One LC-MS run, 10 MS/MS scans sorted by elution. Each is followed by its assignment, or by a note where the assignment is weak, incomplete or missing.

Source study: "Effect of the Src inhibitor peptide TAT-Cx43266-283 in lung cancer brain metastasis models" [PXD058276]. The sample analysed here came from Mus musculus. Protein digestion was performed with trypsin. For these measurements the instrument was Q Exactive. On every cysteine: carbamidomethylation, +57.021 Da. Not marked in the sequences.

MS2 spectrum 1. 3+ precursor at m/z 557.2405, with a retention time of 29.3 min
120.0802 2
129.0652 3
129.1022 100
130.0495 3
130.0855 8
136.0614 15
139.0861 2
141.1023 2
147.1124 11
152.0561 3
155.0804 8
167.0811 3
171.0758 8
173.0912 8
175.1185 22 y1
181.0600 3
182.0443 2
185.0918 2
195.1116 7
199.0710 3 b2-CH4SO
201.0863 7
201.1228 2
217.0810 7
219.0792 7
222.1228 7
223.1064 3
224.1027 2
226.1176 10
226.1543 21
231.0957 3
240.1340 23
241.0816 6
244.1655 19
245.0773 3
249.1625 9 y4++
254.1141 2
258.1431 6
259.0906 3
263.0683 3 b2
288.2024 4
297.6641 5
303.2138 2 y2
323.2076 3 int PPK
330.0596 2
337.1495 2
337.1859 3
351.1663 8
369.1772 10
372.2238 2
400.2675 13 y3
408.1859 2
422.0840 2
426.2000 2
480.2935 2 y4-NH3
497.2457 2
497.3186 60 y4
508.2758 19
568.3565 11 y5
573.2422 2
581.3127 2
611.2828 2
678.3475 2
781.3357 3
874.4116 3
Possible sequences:
1) DM[+15.9949]S[+79.9663]PSKDNMAPPKR, 70%
2) DMS[+79.9663]PSKDNM[+15.9949]APPKR, 10%
3) DM[+15.9949]SPS[+79.9663]KDNMAPPKR, 10%

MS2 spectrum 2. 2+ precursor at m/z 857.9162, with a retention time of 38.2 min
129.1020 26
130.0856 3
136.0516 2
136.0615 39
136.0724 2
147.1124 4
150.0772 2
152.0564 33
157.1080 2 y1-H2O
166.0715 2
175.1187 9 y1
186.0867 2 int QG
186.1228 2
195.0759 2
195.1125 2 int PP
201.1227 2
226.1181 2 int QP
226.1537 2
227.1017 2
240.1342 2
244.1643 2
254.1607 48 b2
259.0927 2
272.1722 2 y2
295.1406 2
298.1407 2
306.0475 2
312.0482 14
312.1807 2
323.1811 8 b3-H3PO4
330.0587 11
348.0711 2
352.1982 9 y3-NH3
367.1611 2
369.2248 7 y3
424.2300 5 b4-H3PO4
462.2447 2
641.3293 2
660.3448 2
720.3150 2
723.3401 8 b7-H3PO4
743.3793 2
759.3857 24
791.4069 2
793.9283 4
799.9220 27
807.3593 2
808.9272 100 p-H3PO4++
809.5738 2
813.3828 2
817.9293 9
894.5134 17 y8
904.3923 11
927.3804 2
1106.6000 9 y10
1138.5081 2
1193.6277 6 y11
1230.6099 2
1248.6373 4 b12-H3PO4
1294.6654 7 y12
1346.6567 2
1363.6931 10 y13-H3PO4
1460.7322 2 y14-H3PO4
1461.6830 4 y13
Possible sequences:
1) RPS[+79.9663]TSPDVLQGQPPR, 95%
Monoisotopic mass: 1713.8199 Da
Share of listed intensity explained: 50%
Cleavages seen: 8 of 14
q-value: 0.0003
Residues whose order the peaks leave open: R1-P2, P6-D7, V8-Q12

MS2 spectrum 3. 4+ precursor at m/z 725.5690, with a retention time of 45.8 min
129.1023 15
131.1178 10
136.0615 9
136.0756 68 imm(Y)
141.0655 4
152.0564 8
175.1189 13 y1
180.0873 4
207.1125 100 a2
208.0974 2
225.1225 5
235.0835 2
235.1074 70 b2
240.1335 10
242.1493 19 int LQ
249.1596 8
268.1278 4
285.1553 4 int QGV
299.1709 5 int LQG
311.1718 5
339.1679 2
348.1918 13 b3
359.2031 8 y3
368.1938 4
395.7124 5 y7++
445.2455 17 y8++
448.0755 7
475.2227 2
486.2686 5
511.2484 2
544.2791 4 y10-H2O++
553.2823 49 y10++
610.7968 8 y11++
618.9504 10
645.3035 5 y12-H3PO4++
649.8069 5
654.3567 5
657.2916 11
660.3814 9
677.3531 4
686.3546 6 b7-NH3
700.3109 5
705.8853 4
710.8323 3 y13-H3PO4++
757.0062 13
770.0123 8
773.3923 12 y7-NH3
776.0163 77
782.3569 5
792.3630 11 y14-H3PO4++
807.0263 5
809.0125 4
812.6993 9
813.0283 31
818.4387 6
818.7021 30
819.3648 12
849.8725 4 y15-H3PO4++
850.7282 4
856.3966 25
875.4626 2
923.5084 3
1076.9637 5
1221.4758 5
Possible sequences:
1) AYLQGVAEDRDYMS[+79.9663]DSEVSSTRPSR, 98%
Monoisotopic mass: 2898.2491 Da
Share of listed intensity explained: 51%
Cleavages seen: 8 of 24
Residues whose order the peaks leave open: A1-Y2, Q4-S14, S16-E17, S19-R22, P23-S24

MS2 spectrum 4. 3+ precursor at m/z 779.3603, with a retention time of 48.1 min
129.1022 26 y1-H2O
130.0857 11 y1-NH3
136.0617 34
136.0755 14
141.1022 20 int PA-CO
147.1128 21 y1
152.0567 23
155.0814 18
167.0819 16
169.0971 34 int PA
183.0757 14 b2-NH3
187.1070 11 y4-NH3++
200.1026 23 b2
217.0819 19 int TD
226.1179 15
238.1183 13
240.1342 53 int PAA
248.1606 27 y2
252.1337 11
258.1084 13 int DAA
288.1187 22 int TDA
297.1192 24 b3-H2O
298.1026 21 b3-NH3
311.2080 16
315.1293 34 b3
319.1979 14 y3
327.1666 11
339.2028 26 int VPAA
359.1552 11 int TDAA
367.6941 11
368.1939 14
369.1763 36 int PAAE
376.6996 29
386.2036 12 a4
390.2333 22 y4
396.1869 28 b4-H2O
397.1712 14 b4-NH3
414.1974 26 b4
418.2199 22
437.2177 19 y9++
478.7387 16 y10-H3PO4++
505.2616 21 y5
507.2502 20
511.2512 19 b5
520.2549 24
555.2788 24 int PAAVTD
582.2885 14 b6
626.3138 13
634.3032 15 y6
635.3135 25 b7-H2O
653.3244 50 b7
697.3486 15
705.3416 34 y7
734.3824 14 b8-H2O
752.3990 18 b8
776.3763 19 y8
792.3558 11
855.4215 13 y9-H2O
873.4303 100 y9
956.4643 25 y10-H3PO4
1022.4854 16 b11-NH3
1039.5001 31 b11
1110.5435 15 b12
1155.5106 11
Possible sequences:
1) QADVPAAVTDAAATT[+79.9663]PAAEDAATK, 95%
Monoisotopic mass: 2335.0581 Da
Share of listed intensity explained: 76%
Cleavages seen: 18 of 23
Residues whose order the peaks leave open: Q1-A2, T9-A11, A13-T15

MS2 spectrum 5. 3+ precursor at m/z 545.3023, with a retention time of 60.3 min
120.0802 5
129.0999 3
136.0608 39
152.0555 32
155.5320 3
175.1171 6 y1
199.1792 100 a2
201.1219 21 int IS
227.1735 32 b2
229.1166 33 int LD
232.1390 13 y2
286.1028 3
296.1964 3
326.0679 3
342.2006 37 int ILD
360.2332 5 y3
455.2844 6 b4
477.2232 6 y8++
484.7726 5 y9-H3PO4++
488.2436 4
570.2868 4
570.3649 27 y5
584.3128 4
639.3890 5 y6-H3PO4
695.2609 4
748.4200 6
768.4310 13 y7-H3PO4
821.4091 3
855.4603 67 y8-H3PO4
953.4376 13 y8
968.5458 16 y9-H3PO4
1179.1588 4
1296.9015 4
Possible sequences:
1) IILDLISES[+79.9663]PIKGR, 99%
Monoisotopic mass: 1632.8852 Da
Share of listed intensity explained: 77%
Cleavages seen: 7 of 13
Residues whose order the peaks leave open: L3-D4, S7-S9, P10-I11

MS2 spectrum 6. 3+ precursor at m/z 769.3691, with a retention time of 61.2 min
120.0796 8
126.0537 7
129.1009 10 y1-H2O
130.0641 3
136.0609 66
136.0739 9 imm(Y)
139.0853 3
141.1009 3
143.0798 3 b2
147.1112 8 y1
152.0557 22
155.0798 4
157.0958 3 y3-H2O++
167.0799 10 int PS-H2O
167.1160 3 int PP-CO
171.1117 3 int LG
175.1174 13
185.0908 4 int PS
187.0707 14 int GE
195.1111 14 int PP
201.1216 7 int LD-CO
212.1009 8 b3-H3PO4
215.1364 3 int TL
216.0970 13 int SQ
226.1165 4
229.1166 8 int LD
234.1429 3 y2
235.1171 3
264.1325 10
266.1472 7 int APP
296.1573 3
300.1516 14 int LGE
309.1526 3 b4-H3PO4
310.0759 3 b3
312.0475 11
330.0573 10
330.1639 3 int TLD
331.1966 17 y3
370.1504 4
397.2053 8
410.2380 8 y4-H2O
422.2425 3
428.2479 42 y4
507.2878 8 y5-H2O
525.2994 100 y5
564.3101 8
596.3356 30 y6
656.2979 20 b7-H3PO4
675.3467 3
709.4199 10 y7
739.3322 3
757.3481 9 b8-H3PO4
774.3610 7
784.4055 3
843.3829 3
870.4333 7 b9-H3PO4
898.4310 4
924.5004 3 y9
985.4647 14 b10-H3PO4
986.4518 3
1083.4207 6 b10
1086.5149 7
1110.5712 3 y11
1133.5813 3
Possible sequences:
1) AAS[+79.9663]PPSYTLDLGESQLAPPPSK, 95%
Monoisotopic mass: 2305.0879 Da
Share of listed intensity explained: 65%
Cleavages seen: 12 of 21
Residues whose order the peaks leave open: P4-D10, G12-E13, S14-Q15

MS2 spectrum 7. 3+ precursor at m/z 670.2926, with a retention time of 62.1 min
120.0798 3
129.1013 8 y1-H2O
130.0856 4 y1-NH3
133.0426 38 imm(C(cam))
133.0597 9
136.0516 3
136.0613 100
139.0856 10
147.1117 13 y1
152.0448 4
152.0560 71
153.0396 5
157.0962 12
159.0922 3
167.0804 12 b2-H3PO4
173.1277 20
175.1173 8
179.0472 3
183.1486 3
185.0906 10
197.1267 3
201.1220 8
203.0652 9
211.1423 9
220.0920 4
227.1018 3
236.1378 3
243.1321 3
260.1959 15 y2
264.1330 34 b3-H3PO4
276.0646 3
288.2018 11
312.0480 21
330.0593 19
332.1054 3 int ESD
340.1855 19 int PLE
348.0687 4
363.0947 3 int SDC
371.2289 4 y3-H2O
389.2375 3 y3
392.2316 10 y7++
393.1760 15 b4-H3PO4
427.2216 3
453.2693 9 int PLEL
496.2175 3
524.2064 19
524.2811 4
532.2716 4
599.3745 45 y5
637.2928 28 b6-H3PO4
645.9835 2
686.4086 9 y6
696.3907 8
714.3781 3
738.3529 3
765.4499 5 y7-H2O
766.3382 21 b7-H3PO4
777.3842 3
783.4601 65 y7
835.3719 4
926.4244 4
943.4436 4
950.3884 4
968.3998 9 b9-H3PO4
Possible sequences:
1) S[+79.9663]PPEMLESDCPSPLELK, 98%
Monoisotopic mass: 2007.8570 Da
Share of listed intensity explained: 46%
Cleavages seen: 6 of 16
Residues whose order the peaks leave open: S1-C10, P13-L14

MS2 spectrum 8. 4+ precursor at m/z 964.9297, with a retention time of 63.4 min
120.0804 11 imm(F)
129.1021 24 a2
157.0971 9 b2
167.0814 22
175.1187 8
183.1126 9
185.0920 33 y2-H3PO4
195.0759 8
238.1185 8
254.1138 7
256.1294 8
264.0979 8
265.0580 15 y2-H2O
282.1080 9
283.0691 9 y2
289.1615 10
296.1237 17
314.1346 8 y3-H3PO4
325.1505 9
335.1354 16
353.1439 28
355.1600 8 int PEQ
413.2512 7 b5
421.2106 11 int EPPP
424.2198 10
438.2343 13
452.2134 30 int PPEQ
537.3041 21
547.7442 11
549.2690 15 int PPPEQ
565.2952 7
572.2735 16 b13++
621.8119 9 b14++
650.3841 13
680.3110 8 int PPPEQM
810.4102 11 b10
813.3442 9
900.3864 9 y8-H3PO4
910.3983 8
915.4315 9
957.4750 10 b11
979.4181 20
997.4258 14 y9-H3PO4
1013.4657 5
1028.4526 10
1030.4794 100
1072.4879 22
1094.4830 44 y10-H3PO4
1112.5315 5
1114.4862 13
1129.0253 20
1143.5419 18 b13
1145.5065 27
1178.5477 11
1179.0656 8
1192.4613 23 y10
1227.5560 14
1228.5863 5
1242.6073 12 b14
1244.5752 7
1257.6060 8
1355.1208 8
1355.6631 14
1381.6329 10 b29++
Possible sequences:
1) VGGAKPAGGDFGEVLNSTANATSTMTTEPPPEQMTES[+79.9663]P, 90%
Monoisotopic mass: 3855.6856 Da
Share of listed intensity explained: 39%
Cleavages seen: 9 of 37
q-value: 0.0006
Residues whose order the peaks leave open: V1-G2, G3-K5, P6-D10, G12-E13, L15-E28, P30-E36, S37-P38

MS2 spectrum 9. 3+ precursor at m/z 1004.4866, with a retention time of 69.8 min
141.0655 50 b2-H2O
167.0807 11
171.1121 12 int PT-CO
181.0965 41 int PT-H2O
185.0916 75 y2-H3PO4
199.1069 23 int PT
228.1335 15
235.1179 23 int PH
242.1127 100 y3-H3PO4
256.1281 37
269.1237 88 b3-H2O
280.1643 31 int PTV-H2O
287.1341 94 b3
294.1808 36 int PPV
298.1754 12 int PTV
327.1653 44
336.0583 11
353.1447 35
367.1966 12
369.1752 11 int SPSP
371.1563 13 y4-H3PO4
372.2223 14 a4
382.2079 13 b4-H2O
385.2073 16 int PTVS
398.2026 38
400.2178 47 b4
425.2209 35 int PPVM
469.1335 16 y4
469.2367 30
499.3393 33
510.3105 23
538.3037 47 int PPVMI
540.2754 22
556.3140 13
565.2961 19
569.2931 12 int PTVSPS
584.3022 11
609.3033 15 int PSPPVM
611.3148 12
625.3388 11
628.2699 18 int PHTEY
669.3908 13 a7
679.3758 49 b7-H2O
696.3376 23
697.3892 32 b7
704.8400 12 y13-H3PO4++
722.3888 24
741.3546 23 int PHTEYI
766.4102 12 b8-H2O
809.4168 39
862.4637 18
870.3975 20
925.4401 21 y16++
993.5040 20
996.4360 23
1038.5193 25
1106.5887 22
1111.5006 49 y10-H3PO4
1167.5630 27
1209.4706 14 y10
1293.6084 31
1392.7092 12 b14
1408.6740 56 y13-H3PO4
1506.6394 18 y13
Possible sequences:
1) GTQLPTVSPSPPVMIPTVPHTEYIEGS[+79.9663]P, 90%
Monoisotopic mass: 3010.4399 Da
Share of listed intensity explained: 64%
Cleavages seen: 8 of 27
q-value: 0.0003
Residues whose order the peaks leave open: G1-Q3, P5-V7, S8-P12, V13-M14, P16-V18, P19-I24, E25-P28

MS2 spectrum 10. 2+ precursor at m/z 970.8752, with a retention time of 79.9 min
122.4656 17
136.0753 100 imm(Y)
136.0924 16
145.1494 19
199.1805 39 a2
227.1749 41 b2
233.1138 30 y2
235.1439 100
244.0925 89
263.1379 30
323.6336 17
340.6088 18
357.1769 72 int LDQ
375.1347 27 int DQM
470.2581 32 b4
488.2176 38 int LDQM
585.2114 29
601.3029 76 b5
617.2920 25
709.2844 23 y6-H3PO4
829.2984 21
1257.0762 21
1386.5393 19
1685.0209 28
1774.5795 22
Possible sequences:
1) ILDQMPAT[+79.9663]PSS[+79.9663]PM[+15.9949]YVD, 75%
2) ILDQMPATPS[+79.9663]S[+79.9663]PM[+15.9949]YVD, 10%